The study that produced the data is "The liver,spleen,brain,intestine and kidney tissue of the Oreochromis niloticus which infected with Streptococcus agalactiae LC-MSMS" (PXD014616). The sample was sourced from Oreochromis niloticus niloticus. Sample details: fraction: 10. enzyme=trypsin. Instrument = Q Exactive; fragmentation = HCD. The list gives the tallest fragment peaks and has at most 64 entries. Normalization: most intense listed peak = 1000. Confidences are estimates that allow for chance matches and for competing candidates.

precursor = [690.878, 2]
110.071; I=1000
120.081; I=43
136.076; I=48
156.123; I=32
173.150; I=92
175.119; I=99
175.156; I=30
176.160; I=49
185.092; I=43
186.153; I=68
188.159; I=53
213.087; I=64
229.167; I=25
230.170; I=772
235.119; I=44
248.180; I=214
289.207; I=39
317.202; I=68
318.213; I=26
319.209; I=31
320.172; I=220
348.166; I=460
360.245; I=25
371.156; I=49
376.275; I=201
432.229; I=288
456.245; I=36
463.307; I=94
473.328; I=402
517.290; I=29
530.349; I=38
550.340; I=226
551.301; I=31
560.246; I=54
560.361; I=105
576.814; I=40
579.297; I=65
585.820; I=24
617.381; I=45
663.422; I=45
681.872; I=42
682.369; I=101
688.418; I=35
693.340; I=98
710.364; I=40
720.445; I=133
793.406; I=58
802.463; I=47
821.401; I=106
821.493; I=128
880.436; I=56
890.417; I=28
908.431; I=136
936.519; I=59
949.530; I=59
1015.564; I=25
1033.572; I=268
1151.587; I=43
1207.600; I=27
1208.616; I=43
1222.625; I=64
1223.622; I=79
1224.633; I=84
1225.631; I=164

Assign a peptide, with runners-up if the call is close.
1) (tmt)-SDFNQSPK(tmt)	very strong, 99%

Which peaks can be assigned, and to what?
120.081 -> imm. F; 230.170 -> tag ion; 289.207 -> a1; 317.202 -> b1; 376.275 -> y1; 432.229 -> b2; 473.328 -> y2; 551.301 -> a3; 560.361 -> y3; 579.297 -> b3; 681.872 -> precursor-H2O(2+); 682.369 -> precursor-NH3(2+); 688.418 -> y4; 693.340 -> b4; 793.406 -> a5; 802.463 -> y5; 821.401 -> b5; 880.436 -> a6; 890.417 -> b6-H2O; 908.431 -> b6; 949.530 -> y6